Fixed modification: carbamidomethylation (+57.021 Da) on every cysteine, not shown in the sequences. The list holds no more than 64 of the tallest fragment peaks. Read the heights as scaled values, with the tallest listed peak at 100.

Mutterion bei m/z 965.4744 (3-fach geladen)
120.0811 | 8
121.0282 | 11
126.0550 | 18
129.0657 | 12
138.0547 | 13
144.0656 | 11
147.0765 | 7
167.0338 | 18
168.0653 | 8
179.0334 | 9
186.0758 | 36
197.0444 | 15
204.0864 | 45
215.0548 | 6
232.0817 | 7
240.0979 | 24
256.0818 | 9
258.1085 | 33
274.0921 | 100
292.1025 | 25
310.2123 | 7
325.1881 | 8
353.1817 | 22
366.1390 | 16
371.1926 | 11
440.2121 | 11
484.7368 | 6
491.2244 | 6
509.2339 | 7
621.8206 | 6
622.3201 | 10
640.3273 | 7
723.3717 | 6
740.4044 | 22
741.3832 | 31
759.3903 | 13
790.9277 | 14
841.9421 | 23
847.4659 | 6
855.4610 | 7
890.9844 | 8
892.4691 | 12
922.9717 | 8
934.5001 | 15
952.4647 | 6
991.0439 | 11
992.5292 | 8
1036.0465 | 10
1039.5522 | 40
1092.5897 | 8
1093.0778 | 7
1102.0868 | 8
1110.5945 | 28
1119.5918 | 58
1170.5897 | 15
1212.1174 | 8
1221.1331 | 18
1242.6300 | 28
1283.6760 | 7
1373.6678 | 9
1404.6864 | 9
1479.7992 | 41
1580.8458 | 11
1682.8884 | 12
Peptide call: EQLSSLTPVLMPSPSAGPGNKK with O-linked sugar of composition HexNAc1Hex1NeuAc1 (+656.228 Da) (unlocalised)
Reliability: very likely, 90%
Measured neutral mass: 2893.401 Da
Peaks accounted for: 129.0657: internal AG, 138.0547: oxonium HexNAc fragment, 144.0656: oxonium HexNAc fragment, 168.0653: oxonium HexNAc-2H2O, 186.0758: oxonium HexNAc-H2O, 204.0864: oxonium HexNAc, 240.0979: b2-H2O, 258.1085: b2, 274.0921: oxonium NeuAc-H2O, 292.1025: oxonium NeuAc, 310.2123: internal PVL, 353.1817: b3-H2O, 366.1390: oxonium HexHexNAc, 371.1926: b3, 440.2121: b4-H2O, 640.3273: b6-H2O, 740.4044: y15++, 741.3832: b7-H2O, 759.3903: b7, 790.9277: y16++, 847.4659: y17++, 855.4610: y9, 890.9844: y18++, 934.5001: y19++, 991.0439: y20++, 1039.5522: y11, 1119.5918: Y0++, 1170.5897: y12, 1221.1331: Y1++, 1283.6760: y13, 1479.7992: y15, 1580.8458: y16

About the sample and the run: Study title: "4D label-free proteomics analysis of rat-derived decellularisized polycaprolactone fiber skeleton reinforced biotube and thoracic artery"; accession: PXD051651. Origin (species): Rattus norvegicus. Sample details: material: decellularized polycaprolactone fiber reinforced biotube. Proteins were cut into peptides with trypsin. Spectra were recorded on Orbitrap Fusion using HCD fragmentation.